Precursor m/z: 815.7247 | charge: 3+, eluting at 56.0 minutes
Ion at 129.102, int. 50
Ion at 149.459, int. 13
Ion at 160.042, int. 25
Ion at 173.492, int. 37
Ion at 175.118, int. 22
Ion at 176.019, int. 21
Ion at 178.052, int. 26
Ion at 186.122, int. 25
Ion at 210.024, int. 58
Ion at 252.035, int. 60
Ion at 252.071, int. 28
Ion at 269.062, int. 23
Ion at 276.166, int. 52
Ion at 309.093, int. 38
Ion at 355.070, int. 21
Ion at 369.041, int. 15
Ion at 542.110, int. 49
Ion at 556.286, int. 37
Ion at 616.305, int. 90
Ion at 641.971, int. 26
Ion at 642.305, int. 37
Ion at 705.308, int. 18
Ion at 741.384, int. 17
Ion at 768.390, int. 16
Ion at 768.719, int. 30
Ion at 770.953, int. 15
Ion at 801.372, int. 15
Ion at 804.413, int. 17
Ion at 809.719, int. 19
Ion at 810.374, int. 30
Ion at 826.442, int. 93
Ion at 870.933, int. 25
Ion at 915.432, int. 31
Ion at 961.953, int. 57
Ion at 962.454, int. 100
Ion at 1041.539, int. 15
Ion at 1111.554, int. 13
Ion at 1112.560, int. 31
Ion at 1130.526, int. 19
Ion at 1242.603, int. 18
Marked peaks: 175.118 -> y1 | 276.166 -> y2 | 616.305 -> y5 | 826.442 -> y7 | 1041.539 -> y9 | 870.933 -> y15^2 | 1130.526 -> y20^2 | 186.122 -> b2 | 705.308 -> b7 | 810.374 -> b15^2 | 915.432 -> b17^2 | 801.372 -> b15-H2O^2 | 809.719 -> p-H2O^3
Matches:
1) GKEDSSTPVMKDENTPIPQDTR [90%]
PTMs: none; Elemental formula: C100H165N29O40S; Theoretical neutral mass: 2444.1489 Da; Share of listed intensity explained: 34%; Backbone bonds with an ion: 7 of 21; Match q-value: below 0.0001; From protein: DIS3-like exonuclease 2 (Dis3l2, Q8CI75); Order taken from the database: G1-K2, E3-T7, P8-E13, N14-T15, P16-I17, P18-D20

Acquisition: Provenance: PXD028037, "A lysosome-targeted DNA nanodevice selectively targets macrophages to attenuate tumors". Biological source: Mus musculus. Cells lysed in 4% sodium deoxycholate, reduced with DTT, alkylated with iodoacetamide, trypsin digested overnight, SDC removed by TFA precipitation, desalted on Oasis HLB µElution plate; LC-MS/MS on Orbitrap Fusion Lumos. For digestion, trypsin was used. These are HCD spectra acquired on Orbitrap Fusion Lumos.